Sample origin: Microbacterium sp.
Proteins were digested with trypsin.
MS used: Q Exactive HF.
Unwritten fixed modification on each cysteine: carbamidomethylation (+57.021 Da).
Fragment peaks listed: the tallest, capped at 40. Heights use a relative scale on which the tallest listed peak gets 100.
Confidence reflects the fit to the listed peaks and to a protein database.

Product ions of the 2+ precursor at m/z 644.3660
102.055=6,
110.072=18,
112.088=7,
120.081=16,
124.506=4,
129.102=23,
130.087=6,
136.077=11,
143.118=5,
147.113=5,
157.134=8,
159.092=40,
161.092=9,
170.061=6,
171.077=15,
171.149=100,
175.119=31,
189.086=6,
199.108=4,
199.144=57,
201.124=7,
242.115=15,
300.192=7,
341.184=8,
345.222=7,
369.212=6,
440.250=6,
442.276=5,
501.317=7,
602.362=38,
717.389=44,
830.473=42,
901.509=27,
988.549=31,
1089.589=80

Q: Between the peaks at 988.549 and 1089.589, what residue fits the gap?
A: The distance between the peaks is 101.040, which fits the residue mass of threonine (T), 101.048.

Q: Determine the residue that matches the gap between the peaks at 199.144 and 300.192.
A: The gap comes to 101.048. The residue that fits is threonine (T), residue mass 101.048.

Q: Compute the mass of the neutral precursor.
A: The neutral mass is 1286.717 Da, from (m/z − 1.00728) × 2.

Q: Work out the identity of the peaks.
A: y1 175.12, y3 345.22, y5 501.32, y6 602.36, y7 717.39, y8 830.47, y9 901.51, y10 988.55, y11 1089.59, b2 199.14, b3 300.19, b4-H2O 369.21, b5-H2O 440.25, a2 171.15, int TS-CO 161.09, int TS-H2O 171.08, int TS 189.09, int VT 201.12, R-NH3 immonium 112.09

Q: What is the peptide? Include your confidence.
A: VVTSAIDTGVGIR (99%)